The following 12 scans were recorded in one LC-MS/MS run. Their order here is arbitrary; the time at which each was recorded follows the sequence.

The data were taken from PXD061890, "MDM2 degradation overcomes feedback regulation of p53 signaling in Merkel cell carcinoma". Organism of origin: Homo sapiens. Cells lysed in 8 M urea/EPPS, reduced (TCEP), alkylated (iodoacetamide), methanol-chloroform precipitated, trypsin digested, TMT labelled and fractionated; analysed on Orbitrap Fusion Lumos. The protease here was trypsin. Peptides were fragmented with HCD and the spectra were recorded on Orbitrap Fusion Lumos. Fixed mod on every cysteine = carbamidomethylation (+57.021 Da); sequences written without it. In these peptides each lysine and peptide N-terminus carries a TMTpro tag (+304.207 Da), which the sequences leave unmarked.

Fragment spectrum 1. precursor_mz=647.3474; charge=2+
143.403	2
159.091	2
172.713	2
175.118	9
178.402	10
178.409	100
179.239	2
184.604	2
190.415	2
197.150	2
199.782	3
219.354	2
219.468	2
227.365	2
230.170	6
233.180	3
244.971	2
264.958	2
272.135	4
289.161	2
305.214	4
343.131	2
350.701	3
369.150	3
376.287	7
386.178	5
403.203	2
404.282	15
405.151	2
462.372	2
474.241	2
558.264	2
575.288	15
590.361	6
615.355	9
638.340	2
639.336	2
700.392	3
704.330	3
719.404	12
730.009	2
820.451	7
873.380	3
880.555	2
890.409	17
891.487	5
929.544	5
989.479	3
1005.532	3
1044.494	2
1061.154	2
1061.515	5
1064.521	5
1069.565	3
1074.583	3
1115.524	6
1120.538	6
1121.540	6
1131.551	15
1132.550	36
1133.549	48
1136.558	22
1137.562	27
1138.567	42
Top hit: VWETANNR
Reliability: 0.99
Assignments: y7 890.41, y5 575.29, b1 404.28, b3 719.40, y1 175.12, b4 820.45, a1 376.29, b2 590.36, b5 891.49, y3-NH3 386.18, y2-NH3 272.14, tag ion 305.21, y6 704.33, b6 1005.53, y7-NH3 873.38, y5-NH3 558.26, y2 289.16, precursor-H2O^2 638.34, y4 474.24, y3 403.20, imm W 159.09
Eluted at 11.8 min

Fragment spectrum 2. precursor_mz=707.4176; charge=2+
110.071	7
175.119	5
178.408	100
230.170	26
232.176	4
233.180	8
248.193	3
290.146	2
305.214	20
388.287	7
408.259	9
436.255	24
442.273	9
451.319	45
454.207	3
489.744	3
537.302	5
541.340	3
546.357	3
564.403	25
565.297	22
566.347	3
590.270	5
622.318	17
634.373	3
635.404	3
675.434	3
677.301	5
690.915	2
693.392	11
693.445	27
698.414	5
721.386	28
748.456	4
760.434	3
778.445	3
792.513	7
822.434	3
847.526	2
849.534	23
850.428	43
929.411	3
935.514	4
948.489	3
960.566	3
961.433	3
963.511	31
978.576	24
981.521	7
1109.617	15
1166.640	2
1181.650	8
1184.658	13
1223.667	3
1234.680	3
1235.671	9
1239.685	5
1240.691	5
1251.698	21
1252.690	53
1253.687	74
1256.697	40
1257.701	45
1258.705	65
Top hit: MEGVELK
Reliability: 0.99
Assignments: y1 451.32, b5 850.43, b6 963.51, b4 721.39, y3 693.45, y2 564.40, y6 978.58, b1 436.26, y5 849.53, b2 565.30, tag ion 305.21, b3 622.32, a4 693.39, a1 408.26, y4 792.51, a2 537.30, precursor-H2O^2 698.41, a6 935.51, a5 822.43, y3-H2O 675.43, y6-H2O 960.57
Eluted at 29.9 min

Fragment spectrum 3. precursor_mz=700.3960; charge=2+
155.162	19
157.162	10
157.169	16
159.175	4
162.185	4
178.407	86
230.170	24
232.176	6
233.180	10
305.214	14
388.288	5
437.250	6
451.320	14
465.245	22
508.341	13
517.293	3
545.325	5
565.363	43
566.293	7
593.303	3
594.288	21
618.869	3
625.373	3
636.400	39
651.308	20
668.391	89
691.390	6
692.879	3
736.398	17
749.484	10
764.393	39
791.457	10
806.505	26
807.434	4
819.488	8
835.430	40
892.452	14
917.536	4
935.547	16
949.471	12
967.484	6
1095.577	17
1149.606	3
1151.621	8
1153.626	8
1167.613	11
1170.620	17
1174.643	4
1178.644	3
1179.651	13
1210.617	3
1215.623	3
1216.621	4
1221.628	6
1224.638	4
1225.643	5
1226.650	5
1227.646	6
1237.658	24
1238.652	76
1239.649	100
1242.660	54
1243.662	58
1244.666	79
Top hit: CEGLAGGK
Reliability: 0.99
Assignments: y3 565.36, b5 835.43, y4 636.40, b4 764.39, y6 806.51, b1 465.25, b2 594.29, b3 651.31, a4 736.40, y7 935.55, tag ion 305.21, y1 451.32, b6 892.45, y2 508.34, b7 949.47, y5 749.48, a2 566.29, a1 437.25, precursor-H2O^2 691.39, a5 807.43, y7-H2O 917.54
Eluted at 10.5 min

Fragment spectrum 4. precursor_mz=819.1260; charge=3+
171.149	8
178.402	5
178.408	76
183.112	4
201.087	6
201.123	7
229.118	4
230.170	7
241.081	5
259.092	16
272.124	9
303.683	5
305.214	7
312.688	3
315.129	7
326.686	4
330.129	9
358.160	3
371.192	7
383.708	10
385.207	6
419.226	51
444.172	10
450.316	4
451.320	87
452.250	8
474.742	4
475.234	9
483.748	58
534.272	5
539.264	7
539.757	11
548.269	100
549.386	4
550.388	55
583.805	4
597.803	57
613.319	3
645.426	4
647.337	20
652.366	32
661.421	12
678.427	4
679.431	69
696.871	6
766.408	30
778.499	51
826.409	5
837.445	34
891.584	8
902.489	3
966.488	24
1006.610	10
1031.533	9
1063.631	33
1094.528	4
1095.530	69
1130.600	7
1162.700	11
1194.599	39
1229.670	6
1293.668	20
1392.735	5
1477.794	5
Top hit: M(ox)SINAEEVVVGDLVEVK
Reliability: 0.99
Assignments: y1 451.32, b7 1095.53, y3 679.43, y2 550.39, y4 778.50, b8 1194.60, b5 837.45, y7 1063.63, b3 652.37, b4 766.41, b6 966.49, b9 1293.67, internal EE 259.09, y3-H2O 661.42, y8 1162.70, y6 1006.61, internal NAEE 444.17, b7-CH4SO 1031.53, internal AEE 330.13, internal VGD 272.12, b1 452.25, y5 891.58, b8-CH4SO 1130.60, internal VVGD 371.19, internal NAE 315.13, tag ion 305.21, internal SI 201.12, internal AE 201.09, b9-CH4SO 1229.67, internal VGDL 385.21, b10 1392.74, internal EE-H2O 241.08, internal EV 229.12, internal SI-H2O 183.11, b6-CH4SO 902.49, internal EEV 358.16
Eluted at 74.8 min

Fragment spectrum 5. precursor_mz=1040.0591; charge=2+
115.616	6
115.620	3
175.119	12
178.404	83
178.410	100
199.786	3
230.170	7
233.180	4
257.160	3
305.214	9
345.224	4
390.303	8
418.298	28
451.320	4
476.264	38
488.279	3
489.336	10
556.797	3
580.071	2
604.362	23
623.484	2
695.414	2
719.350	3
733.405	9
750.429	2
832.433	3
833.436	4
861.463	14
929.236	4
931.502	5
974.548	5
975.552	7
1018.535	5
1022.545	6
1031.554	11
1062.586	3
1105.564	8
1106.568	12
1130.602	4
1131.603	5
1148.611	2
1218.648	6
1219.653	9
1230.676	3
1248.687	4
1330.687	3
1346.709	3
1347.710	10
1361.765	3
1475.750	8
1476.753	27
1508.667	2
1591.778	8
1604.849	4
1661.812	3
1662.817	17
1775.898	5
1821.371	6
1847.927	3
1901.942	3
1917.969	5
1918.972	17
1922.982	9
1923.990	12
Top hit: LADEQLSSVIQDMAVR
Reliability: 0.99
Assignments: y4 476.26, b1 418.30, b3 604.36, b5 861.46, y1 175.12, b2 489.34, tag ion 305.21, b4 733.41, y11 iso1 1219.65, a1 390.30, y13 1475.75, y10 1105.56, y11 1218.65, y9 1018.54, b6 974.55, y8 931.50, b8-H2O iso1 1131.60, y3 345.22, b8-H2O 1130.60, y7 832.43, y12 1346.71, y15 1661.81, y6 719.35, y2-NH3 257.16, b8 1148.61
Eluted at 76.4 min

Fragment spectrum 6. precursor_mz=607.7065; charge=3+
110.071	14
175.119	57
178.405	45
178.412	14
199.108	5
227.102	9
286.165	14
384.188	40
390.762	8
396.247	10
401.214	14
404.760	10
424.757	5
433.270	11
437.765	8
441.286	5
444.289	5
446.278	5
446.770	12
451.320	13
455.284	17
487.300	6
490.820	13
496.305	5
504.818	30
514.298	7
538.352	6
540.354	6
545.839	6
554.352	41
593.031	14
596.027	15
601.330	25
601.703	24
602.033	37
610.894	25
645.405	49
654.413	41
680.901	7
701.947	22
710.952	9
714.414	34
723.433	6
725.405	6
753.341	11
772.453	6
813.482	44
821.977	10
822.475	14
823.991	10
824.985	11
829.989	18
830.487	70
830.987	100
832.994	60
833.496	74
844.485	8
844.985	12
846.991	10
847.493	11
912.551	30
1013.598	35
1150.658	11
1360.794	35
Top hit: RPLHTVVLSLPER
Reliability: 0.99
Assignments: y1 175.12, b9-H2O^2 645.41, y7 813.48, b9^2 654.41, b7^2 554.35, y3-NH3 384.19, precursor-NH3^3 602.03, y9 1013.60, y12 1360.79, y6 714.41, b6^2 504.82, y8 912.55, b8^2 610.89, y5 601.33, precursor-H2O^3 601.70, b10-H2O^2 701.95, b5^2 455.28, imm H 110.07, y3 401.21, b5-NH3^2 446.77, y10 1150.66, b4^2 404.76, b4-NH3^2 396.25, b10^2 710.95, internal PE 227.10, y12^2 680.90, y4 514.30, b7-NH3^2 545.84, b2-H2O 540.35, internal PE-CO 199.11, b6-NH3^2 496.31, b5-H2O^2 446.28
Eluted at 27.1 min

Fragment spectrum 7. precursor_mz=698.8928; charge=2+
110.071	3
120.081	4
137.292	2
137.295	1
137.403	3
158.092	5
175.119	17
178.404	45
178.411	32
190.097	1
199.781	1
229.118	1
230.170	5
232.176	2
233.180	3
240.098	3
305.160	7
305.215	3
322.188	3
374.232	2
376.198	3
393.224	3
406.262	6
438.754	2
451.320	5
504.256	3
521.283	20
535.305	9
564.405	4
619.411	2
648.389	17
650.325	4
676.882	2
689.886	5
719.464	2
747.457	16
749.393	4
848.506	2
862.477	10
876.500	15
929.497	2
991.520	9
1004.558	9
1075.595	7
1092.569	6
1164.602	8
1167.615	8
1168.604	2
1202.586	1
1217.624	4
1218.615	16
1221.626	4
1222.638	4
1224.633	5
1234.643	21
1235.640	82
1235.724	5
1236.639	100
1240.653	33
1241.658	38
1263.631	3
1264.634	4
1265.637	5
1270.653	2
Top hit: TELVEQAFR
Reliability: 0.99
Assignments: y4 521.28, b3 648.39, y1 175.12, b4 747.46, b5 876.50, y7 862.48, y8 991.52, b2 535.31, b6 1004.56, b7 1075.60, y2-NH3 305.16, b1 406.26, precursor-H2O^2 689.89, y1-NH3 158.09, imm F 120.08, y5 650.33, y6 749.39, y3 393.22, y3-NH3 376.20, tag ion 305.22, y2 322.19, y4-NH3 504.26, a4 719.46, a5 848.51
Eluted at 36.3 min

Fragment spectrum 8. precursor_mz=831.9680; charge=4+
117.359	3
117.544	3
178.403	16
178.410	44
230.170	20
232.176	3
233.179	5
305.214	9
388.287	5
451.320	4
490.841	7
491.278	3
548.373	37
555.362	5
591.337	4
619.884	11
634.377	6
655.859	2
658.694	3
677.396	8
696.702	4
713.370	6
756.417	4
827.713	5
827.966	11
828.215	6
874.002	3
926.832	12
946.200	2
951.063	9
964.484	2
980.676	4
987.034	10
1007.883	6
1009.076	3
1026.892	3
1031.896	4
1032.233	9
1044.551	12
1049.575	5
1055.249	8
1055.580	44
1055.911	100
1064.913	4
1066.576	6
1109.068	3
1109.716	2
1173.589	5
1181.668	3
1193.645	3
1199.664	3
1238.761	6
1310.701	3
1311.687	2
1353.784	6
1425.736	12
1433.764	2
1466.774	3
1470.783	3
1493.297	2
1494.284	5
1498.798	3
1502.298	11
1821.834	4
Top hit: GEKEEENKDDEEKPK
Reliability: 0.99
Assignments: y2 548.37, precursor-NH3^4 iso1 827.97, y5^2 619.88, tag ion 305.21, y8^2 951.06, y6^2 677.40, y3^2 490.84, y6 1353.78, precursor-NH3^4 iso2 828.22, y8^3 634.38, y5 1238.76, y4^2 555.36, precursor-NH3^4 827.71, y1 451.32, b5^2 591.34, y3 980.68, b6 1310.70, b5 1181.67, b2 491.28, b6^2 655.86, y4 1109.72
Eluted at 8.9 min

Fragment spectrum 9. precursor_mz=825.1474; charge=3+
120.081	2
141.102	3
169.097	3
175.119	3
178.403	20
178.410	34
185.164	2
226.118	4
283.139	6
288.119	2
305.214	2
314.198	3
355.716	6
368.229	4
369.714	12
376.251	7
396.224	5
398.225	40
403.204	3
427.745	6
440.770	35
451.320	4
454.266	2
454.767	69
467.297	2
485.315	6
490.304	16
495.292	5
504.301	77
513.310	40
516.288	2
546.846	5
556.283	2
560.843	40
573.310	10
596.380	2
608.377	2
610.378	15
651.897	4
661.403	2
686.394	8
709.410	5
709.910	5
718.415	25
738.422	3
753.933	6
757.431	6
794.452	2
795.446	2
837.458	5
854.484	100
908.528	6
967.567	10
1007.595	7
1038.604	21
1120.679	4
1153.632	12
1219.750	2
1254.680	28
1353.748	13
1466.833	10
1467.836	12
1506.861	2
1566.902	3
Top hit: AHPQGLVLVTDAIPALGLGNGR
Reliability: 0.99
Assignments: y9 854.48, b7^2 504.30, b6^2 454.77, b8^2 560.84, b2 513.31, b5^2 398.23, y13 1254.68, b11^2 718.42, y11 1038.60, b9^2 610.38, y14 1353.75, y12 1153.63, b4^2 369.71, y15 iso1 1467.84, y6 573.31, y15 1466.83, y10 967.57, y7 686.39, b7 1007.60, b1 376.25, b12^2 753.93, y9^2 427.75, b6 908.53, y8 757.43, a2 485.32, internal PQG 283.14, y9-NH3 837.46, internal PQGLV 495.29, internal PQGL 396.22, b11-H2O^2 iso1 709.91, b11-H2O^2 709.41, b10-H2O^2 651.90, b8 1120.68, internal PQ 226.12, y4 403.20, internal PA 169.10, b4 738.42, internal PA-CO 141.10, y1 175.12, internal TDA 288.12, tag ion 305.21, b9 1219.75, y5 516.29, b5 795.45, b12 1506.86, y6-NH3 556.28, internal PQGLVL 608.38
Eluted at 80.4 min

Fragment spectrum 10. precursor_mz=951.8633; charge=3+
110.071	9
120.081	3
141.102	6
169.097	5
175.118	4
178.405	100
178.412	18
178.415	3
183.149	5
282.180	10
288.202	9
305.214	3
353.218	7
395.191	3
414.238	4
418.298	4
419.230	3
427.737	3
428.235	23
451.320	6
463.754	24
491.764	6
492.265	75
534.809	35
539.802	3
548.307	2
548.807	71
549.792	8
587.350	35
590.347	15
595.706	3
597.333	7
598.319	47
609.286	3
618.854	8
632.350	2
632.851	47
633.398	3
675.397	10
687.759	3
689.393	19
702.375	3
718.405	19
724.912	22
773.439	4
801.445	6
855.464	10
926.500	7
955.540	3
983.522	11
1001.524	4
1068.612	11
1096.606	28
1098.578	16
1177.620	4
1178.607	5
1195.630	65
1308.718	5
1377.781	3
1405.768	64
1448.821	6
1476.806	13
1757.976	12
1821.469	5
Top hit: LGDQHAGLPALAPIPPAEVDGLEIR
Reliability: 0.99
Assignments: b7^2 492.27, b8^2 548.81, y11 1195.63, y13 1405.77, b10^2 632.85, y11^2 598.32, y5 587.35, b8 1096.61, b6^2 463.75, b5^2 428.24, b12^2 724.91, b11^2 689.39, b4 718.41, y10 1098.58, b3 590.35, y14 1476.81, y17 1757.98, b7 983.52, a8 1068.61, b5 855.46, internal LPA 282.18, imm H 110.07, y2 288.20, y10^2 549.79, b9^2 597.33, b6 926.50, internal PALA 353.22, y7 801.45, internal PA-CO 141.10, b12 1448.82, internal PA 169.10, y11-NH3 1178.61, y12 1308.72, y1 175.12, y9 1001.52, b1 418.30, b13^2 773.44, y11-H2O 1177.62, y19-H2O^2 955.54, b11 1377.78, internal PPAEVD 609.29, b5-H2O^2 419.23, b8-H2O^2 539.80, tag ion 305.21, y6 702.38, internal PPAE 395.19
Eluted at 80.0 min

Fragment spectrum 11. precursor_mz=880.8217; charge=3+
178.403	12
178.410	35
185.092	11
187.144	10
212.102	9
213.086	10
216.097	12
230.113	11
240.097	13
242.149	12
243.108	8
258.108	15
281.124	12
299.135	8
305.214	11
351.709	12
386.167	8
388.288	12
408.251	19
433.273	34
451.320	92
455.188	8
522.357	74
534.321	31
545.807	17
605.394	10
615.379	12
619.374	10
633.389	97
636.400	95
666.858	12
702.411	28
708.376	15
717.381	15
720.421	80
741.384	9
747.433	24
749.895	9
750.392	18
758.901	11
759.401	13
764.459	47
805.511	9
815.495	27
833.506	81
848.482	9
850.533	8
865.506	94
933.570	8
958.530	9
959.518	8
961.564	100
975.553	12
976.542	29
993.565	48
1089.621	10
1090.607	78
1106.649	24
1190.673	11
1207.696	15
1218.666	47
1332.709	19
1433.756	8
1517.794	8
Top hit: QTVSLQEQNTTLQTQNAK
Reliability: 0.99
Assignments: b6 961.56, b3 633.39, y3 636.40, y5 865.51, y1 451.32, b5 833.51, b4 720.42, b7 1090.61, y2 522.36, y6 993.57, b8 1218.67, y4 764.46, b1 433.27, b2 534.32, y6-NH3 976.54, b4-H2O 702.41, b5-H2O 815.50, y4-NH3 747.43, y7 1106.65, b9 1332.71, y8 1207.70, internal QE 258.11, internal QE-H2O 240.10, y6-H2O 975.55, internal NT 216.10, internal LQ 242.15, b3-H2O 615.38, internal QT 230.11, y8-NH3 1190.67, tag ion 305.21, a3 605.39, y3-NH3 619.37, y7-NH3 1089.62, internal QT-H2O 212.10, y5-NH3 848.48, a5 805.51, internal QN 243.11, b10 1433.76, internal QEQ 386.17, a6 933.57
Eluted at 20.2 min

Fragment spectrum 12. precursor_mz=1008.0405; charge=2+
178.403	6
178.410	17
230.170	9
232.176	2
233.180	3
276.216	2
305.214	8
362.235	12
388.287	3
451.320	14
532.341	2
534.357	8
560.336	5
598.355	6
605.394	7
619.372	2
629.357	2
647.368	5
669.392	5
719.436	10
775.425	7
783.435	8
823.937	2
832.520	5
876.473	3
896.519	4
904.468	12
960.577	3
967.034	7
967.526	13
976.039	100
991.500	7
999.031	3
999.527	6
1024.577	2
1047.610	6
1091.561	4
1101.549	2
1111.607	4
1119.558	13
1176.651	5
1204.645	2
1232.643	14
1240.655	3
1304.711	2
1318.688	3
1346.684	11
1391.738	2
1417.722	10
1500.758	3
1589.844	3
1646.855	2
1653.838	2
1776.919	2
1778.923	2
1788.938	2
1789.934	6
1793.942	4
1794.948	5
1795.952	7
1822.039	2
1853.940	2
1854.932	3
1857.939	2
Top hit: GPTSQESQLNAM(ox)K
Reliability: 0.99
Assignments: precursor-CH4SO^2 976.04, y1 451.32, b9 1232.64, b8 1119.56, b6 904.47, b1 362.24, b10 1346.68, b11 1417.72, y4-CH4SO 719.44, y4 783.44, tag ion 305.21, y2-CH4SO 534.36, y3-CH4SO 605.39, b7 991.50, b5 775.43, y7-CH4SO 1047.61, precursor-NH3^2 999.53, y2 598.36, y8-CH4SO 1176.65, b3 560.34, y5-CH4SO 832.52, b4 647.37, y3 669.39, y5 896.52, y7 1111.61, a8 1091.56, y12-CH4SO 1589.84, a6 876.47, b12-CH4SO 1500.76, a10 1318.69, precursor-H2O^2 999.03, y8 1240.66, y6-CH4SO 960.58, a3 532.34, b8-H2O 1101.55, y6 1024.58, y12 1653.84, a9 1204.65, y9-CH4SO 1304.71, b4-H2O 629.36, y10-CH4SO 1391.74, a4 619.37
Eluted at 10.3 min